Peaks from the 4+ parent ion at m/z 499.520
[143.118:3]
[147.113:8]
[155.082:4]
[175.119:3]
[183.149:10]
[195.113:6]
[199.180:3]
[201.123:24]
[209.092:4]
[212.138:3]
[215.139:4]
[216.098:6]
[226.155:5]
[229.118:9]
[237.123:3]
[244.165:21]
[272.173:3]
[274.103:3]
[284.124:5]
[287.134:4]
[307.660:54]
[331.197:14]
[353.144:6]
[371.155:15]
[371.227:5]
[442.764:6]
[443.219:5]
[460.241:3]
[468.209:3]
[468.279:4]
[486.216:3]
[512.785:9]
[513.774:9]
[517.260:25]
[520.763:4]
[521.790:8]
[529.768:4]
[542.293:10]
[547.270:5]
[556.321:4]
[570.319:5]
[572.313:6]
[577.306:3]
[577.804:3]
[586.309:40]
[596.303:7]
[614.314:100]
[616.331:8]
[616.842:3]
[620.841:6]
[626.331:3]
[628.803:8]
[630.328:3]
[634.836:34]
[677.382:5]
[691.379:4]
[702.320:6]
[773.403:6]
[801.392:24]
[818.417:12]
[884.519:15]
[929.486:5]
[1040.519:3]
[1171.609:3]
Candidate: KGQEVC(cam)VKIEPIPGESPK, probability 99%
Bonds covered: 14 of 17
Protein's organism: Homo sapiens
Peak labels:
- 614.314: y6
- 307.660: y6++
- 586.309: b10++
- 634.836: b11++
- 517.260: y5
- 801.392: b7
- 201.123: internal-EV-CO
- 244.165: y2
- 371.155: internal-PGES
- 331.197: y3
- 542.293: b5
- 512.785: b9-H2O++
- 229.118: internal-EV
- 521.790: b9++
- 147.113: y1
- 596.303: y6-H2O
- 702.320: b6
- 773.403: a7
- 929.486: b8
- 443.219: b4
- 226.155: y2-H2O
- 371.227: internal-KIE
- 284.124: internal-PGE
- 155.082: internal-PG
- 691.379: b12++
- 468.279: internal-KIEP
- 1171.609: b10
- 577.804: b10-H2O++ isotope
- 577.306: b10-H2O++
- 460.241: y4
- 468.209: internal-PGESP
- 274.103: internal-GES

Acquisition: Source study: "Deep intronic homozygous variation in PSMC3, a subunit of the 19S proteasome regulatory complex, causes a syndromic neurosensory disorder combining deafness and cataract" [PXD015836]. Taxon: Homo sapiens. MS/MS acquired on Q Exactive.